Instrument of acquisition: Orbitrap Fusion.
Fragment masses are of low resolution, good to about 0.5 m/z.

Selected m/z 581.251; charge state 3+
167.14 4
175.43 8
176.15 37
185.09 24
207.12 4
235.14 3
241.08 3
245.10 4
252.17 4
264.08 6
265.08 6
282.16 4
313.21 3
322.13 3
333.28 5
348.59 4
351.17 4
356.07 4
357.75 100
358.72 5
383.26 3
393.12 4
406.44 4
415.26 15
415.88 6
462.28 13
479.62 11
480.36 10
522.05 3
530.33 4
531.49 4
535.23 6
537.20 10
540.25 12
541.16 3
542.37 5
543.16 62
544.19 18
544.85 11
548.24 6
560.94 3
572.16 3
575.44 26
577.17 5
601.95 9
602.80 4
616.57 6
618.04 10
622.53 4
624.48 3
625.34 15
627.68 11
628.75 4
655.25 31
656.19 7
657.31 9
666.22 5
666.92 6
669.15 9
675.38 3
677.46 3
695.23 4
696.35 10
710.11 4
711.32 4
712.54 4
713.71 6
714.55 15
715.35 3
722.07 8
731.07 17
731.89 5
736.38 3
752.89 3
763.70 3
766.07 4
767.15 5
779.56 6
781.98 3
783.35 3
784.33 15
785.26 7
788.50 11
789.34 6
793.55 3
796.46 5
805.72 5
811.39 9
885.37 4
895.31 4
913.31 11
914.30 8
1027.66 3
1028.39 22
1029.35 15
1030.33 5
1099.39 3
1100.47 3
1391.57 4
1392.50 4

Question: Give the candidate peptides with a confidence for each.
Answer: DR[+10.0083]EEDEEDAYER[+10.0083]R[+10.0083]
Confidence in the match: 99%

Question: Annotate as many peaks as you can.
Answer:
mz,ion
357.75,y(5)++
543.16,y(12)+++
176.15,y(2)++
655.25,b(5)+
575.44,prec-H2O+++
185.09,y(1)+
1028.39,b(8)+
731.07,y(11)++
415.26,y(6)++
1029.35,b(8)+ iso1
714.55,y(5)+
784.33,b(6)+
625.34,y(4)-H2O+
462.28,y(3)-H2O+
540.25,b(4)+
913.31,b(7)+
479.62,y(7)++
480.36,y(3)+
696.35,b(11)++ or y(5)-H2O+
601.95,y(9)++
657.31,y(10)-H2O++
811.39,y(6)-H2O+
914.30,b(7)+ iso1
656.19,b(5)+ iso1
785.26,b(6)+ iso1
333.28,y(2)-H2O+
282.16,b(2)+
1391.57,b(11)+
1392.50,b(11)+ iso1
167.14,y(1)-H2O+
351.17,y(2)+
895.31,b(7)-H2O+
1099.39,b(9)+
715.35,y(5)+ iso1
541.16,b(4)+ iso1
383.26,a(3)+
1100.47,b(9)+ iso1